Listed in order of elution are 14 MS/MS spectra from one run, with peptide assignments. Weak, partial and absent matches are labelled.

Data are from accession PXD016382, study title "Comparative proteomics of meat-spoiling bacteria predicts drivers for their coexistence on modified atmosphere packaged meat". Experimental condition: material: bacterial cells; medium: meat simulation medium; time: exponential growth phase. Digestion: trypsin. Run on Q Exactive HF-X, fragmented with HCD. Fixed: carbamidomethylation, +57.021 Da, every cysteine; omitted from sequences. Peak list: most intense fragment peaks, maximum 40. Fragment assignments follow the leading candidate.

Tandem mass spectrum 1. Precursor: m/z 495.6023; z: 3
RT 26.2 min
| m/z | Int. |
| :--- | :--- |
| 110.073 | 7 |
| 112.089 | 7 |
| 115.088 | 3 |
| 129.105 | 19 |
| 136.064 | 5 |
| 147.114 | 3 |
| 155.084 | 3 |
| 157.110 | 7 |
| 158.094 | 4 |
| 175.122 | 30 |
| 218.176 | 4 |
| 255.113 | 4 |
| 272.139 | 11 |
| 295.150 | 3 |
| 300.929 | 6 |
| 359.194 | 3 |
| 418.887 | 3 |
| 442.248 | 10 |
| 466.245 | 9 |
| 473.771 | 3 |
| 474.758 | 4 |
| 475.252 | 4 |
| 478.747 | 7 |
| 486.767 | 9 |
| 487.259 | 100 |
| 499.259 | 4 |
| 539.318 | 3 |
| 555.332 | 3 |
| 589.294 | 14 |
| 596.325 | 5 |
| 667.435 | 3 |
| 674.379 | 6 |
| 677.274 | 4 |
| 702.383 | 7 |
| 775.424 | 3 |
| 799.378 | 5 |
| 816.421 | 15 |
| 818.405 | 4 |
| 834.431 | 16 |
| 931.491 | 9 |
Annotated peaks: -
Peptide matches: not identified
Observed mass: 1483.785 Da

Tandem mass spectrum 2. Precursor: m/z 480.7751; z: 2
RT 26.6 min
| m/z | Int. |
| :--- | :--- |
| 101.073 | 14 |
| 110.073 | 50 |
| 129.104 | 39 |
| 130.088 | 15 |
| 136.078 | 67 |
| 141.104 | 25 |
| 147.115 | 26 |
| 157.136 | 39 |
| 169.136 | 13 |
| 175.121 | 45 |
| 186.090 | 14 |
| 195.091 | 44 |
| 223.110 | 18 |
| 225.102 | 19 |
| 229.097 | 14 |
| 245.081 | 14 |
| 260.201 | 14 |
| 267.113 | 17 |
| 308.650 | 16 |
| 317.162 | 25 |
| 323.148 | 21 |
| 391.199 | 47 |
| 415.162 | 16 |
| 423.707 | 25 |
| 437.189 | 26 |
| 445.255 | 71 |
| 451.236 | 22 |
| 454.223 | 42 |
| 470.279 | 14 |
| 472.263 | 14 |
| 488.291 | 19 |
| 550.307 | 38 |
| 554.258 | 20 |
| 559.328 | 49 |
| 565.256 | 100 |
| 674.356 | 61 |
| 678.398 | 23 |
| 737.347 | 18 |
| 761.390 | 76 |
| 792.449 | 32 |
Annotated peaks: 445.255 y7++, 175.121 y1+, 550.307 y4+, 792.449 y6+, 141.104 a2+, 678.398 y5+, 451.236 y3+, 472.263 p-NH3++
Peptide matches: {"APNKVFER": 0.95}
Modified residues: none
Error: +17.5 ppm
Observed mass: 959.536 Da

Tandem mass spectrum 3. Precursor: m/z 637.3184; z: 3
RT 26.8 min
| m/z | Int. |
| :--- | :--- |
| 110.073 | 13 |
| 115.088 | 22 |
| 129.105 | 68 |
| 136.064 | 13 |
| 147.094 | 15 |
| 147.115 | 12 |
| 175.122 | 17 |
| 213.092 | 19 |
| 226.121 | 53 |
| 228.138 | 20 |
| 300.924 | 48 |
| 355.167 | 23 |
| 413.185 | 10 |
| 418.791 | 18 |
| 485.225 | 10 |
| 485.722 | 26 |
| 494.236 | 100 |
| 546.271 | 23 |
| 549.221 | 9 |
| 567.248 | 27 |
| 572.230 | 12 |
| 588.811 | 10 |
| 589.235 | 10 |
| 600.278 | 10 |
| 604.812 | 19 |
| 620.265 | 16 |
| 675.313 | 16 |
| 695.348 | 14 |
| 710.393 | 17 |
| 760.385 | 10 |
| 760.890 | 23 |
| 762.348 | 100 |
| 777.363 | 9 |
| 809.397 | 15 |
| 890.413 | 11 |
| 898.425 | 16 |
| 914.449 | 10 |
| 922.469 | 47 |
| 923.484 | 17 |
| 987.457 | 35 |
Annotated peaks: -
Peptide matches: no peptide assigned
Observed mass: 1908.933 Da

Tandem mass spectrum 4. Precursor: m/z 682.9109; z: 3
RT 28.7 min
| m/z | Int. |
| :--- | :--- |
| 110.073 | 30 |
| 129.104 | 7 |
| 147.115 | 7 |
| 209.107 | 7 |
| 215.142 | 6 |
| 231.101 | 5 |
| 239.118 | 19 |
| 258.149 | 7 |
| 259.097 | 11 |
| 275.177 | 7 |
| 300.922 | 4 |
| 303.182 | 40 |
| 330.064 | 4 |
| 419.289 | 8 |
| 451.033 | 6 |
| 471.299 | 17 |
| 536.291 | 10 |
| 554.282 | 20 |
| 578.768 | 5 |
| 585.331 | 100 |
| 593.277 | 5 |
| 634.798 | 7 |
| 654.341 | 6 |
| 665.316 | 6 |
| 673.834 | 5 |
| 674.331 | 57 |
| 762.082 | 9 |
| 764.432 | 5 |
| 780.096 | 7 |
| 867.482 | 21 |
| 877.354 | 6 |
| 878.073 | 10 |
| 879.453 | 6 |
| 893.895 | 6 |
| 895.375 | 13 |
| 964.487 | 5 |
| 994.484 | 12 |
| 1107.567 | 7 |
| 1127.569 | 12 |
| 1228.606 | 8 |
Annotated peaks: -
Peptide matches: no confident match
Observed mass: 2045.711 Da

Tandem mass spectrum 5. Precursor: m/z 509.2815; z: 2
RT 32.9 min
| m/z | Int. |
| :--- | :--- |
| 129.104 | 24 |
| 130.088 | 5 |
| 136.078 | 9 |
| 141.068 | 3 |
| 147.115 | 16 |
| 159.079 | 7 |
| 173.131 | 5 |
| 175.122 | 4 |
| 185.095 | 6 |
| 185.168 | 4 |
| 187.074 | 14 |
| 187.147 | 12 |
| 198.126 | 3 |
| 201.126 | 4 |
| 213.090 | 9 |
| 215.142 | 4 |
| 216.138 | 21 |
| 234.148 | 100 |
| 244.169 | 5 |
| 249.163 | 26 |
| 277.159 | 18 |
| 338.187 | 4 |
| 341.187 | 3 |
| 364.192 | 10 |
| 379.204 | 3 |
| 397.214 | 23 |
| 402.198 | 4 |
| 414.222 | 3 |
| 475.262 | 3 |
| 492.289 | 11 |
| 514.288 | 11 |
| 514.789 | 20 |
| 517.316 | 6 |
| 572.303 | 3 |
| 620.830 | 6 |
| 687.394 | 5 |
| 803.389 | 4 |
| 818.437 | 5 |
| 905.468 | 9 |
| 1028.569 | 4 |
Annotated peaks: -
Peptide matches: unknown
Observed mass: 1016.548 Da

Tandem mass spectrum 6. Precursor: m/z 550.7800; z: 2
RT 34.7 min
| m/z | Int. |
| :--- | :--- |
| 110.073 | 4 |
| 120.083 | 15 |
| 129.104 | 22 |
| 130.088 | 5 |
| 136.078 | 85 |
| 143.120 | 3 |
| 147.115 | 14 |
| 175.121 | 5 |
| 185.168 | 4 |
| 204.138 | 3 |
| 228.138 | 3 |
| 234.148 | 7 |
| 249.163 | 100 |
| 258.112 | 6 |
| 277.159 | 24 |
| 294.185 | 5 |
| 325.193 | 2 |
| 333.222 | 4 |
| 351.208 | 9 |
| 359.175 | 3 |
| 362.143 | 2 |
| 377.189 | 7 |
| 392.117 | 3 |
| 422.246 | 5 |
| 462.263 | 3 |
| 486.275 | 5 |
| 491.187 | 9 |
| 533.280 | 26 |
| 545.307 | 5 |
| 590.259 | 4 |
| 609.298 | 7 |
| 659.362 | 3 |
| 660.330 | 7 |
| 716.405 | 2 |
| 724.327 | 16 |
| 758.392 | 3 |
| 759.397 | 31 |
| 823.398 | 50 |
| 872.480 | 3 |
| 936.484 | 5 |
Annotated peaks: -
Peptide matches: unassigned
Observed mass: 1099.545 Da

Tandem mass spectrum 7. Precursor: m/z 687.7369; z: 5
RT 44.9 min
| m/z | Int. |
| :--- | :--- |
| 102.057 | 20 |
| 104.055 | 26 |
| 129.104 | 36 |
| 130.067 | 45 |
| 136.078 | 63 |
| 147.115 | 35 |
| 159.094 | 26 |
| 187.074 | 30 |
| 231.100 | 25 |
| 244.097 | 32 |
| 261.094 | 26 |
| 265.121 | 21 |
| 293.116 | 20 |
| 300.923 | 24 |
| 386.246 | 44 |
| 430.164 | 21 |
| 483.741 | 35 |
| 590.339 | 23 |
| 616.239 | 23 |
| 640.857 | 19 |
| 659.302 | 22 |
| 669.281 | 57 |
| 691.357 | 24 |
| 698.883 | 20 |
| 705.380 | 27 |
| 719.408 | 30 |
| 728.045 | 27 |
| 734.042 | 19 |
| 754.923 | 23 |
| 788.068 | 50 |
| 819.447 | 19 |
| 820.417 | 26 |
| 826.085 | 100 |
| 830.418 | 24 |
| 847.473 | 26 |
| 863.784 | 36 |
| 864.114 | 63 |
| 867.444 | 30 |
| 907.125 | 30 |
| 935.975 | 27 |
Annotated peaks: 826.085 y20+++, 864.114 y21+++ M+1, 136.078 immonium Y, 788.068 y19+++, 130.067 y2-NH3++, 129.104 y1-H2O+, 863.784 y21+++, 147.115 y1+, 867.444 y14++, 187.074 b2+, 935.975 y15++, 159.094 immonium W, 616.239 b5+, 430.164 b4+, 102.057 immonium E, 698.883 y11++
Peptide matches: {"ADDQWTELNYQSLHSSYPQHRPQLYTEK": 0.90}
Modified residues: none
Error: +15.1 ppm
Observed mass: 3433.648 Da

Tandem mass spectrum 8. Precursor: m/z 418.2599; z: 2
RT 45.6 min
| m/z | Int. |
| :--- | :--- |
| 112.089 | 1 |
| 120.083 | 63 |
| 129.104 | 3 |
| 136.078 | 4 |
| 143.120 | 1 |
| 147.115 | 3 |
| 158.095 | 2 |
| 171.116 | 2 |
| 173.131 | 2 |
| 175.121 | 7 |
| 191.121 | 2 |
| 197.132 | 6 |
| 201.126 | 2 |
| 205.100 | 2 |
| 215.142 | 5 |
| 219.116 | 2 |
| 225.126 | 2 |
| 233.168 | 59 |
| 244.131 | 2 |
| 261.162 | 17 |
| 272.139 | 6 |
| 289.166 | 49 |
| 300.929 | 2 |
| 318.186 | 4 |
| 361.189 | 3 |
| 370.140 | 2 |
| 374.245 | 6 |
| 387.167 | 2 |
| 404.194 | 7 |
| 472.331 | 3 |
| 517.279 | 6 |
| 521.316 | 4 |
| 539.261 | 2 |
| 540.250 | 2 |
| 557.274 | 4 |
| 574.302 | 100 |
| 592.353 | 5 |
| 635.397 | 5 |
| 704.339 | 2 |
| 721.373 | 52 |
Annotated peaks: -
Peptide matches: none found
Observed mass: 834.505 Da

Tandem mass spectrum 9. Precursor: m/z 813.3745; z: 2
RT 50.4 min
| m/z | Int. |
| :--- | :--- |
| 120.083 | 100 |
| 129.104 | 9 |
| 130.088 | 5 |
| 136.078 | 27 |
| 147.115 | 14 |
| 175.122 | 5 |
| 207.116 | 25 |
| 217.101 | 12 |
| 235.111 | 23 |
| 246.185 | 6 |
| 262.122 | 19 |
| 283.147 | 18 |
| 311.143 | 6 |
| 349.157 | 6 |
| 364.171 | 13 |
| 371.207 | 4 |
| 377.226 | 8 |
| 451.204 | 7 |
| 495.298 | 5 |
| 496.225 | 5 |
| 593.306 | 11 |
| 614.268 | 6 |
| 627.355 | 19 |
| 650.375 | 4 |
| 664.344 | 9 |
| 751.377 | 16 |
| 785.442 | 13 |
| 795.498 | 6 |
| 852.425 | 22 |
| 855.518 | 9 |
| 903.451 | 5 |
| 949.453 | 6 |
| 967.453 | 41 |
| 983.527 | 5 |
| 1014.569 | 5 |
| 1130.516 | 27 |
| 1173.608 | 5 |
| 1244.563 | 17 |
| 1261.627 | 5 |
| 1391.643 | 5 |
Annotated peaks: 120.083 immonium F, 967.453 y9+, 1130.516 y10+, 136.078 immonium Y, 207.116 a2+, 235.111 b2+, 852.425 y8+, 262.122 internal FN, 1244.563 y11+, 751.377 y7+, 147.115 y1+, 364.171 b3-H2O+, 217.101 b2-H2O+, 593.306 y5+, 129.104 y1-H2O+, 664.344 y6+, 377.226 y3+, 246.185 y2+, 614.268 y11-NH3++, 349.157 internal SFN, 130.088 y1-NH3+, 1391.643 y12+, 496.225 b4+
Peptide matches: {"FSFNYDTSASEMVK": 0.98}
Modified residues: none
Error: +16.3 ppm
Observed mass: 1624.734 Da

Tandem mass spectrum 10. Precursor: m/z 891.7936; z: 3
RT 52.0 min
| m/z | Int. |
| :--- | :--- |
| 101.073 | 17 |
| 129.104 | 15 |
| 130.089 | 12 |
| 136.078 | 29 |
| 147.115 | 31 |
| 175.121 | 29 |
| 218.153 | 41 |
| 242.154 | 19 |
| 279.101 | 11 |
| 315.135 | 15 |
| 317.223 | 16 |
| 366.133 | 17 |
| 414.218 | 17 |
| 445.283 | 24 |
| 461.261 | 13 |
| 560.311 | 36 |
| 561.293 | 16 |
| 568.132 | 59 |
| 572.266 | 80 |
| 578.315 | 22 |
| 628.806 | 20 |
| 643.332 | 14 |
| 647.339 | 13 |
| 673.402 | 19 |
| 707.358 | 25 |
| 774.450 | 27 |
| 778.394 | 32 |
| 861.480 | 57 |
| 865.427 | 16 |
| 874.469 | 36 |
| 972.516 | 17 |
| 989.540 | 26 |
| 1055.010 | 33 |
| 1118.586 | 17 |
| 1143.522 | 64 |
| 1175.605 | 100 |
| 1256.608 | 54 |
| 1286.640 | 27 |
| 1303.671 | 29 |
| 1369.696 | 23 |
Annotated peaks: -
Peptide matches: none found
Observed mass: 2672.359 Da

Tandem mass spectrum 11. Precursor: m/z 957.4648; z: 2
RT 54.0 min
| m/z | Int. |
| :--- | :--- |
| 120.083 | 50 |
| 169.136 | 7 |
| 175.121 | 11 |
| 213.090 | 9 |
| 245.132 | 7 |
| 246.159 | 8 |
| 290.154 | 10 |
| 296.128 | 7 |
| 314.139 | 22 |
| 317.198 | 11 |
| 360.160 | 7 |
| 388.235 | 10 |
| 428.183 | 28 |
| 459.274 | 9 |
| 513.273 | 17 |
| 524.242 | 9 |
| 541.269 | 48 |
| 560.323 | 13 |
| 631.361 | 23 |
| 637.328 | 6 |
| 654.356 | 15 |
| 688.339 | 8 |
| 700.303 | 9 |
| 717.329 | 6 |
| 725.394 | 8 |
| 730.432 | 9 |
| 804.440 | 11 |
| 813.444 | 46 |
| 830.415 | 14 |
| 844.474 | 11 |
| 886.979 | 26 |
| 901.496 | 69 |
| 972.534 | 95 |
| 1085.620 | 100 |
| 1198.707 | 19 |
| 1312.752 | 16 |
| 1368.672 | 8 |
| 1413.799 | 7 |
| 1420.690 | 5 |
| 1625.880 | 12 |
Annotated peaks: -
Peptide matches: none found
Observed mass: 1912.915 Da

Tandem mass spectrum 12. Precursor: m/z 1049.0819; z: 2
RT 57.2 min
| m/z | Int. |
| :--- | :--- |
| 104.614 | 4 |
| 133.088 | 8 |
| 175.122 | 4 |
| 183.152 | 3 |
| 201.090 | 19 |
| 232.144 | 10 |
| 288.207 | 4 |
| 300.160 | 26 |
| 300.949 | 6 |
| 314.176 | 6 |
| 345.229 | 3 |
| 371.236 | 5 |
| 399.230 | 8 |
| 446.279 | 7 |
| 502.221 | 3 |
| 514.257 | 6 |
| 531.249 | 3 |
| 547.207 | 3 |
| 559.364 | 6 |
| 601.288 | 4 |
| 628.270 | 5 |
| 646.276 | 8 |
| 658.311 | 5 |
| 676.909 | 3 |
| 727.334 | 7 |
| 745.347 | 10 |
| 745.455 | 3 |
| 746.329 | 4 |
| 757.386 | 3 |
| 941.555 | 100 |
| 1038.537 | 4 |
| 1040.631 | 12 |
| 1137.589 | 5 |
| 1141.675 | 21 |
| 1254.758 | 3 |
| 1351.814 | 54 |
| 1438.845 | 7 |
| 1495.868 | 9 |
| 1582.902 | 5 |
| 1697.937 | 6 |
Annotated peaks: -
Peptide matches: unknown
Observed mass: 2096.149 Da

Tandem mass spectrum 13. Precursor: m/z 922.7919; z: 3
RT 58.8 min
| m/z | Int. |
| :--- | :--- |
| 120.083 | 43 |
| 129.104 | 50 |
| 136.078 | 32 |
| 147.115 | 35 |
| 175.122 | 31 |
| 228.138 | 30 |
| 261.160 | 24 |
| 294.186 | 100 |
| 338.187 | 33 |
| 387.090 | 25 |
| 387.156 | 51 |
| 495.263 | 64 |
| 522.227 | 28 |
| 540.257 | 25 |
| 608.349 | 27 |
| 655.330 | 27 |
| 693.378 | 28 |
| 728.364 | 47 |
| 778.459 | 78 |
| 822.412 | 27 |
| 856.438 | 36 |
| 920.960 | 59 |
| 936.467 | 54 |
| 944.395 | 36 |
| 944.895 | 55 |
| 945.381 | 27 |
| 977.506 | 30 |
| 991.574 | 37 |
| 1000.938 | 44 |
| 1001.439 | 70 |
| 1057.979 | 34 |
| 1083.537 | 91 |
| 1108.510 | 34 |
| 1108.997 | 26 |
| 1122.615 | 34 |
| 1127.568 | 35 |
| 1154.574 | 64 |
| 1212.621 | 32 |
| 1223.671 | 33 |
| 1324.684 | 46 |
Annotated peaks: -
Peptide matches: none found
Observed mass: 2765.354 Da

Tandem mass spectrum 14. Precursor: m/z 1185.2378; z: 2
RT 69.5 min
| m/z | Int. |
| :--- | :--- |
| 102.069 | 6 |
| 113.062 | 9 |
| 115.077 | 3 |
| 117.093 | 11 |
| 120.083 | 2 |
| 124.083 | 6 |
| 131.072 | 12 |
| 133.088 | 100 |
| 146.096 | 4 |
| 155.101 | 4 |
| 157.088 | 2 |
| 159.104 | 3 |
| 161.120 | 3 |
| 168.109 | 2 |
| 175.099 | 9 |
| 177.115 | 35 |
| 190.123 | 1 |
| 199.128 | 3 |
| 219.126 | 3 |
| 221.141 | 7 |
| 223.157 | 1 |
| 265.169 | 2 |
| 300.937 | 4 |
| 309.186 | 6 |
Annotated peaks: -
Peptide matches: no peptide assigned
Observed mass: 2368.461 Da